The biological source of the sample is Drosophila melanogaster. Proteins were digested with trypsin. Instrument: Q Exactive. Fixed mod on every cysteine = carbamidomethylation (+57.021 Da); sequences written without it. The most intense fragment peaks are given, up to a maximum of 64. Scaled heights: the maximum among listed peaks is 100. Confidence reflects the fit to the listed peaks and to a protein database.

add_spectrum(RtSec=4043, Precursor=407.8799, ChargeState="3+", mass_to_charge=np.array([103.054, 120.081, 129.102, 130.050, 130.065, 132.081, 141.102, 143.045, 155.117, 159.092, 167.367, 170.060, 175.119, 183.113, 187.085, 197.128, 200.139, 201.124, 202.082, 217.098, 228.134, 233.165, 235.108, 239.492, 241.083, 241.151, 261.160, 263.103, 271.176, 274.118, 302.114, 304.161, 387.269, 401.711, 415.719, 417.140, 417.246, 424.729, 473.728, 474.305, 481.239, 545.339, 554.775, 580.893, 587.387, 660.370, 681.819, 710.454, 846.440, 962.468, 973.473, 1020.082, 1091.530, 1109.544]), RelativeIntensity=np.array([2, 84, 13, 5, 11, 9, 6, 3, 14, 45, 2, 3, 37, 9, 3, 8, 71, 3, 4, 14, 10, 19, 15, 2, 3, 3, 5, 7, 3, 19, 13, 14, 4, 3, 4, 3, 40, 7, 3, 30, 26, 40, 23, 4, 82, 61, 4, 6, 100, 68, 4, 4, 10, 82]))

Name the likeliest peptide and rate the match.
1. IFDWDKLER | high

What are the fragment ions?
y1	175.12
y2	304.16
y3	417.25
y4	545.34
y5	660.37
y6	846.44
y7++	481.24
y8++	554.78
b2	261.16
a2	233.17
internal FD-CO	235.11
internal FD	263.10
internal DW-CO	274.12
internal DW	302.11
internal DWD	417.14
imm F	120.08
imm W	159.09

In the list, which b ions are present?
b2.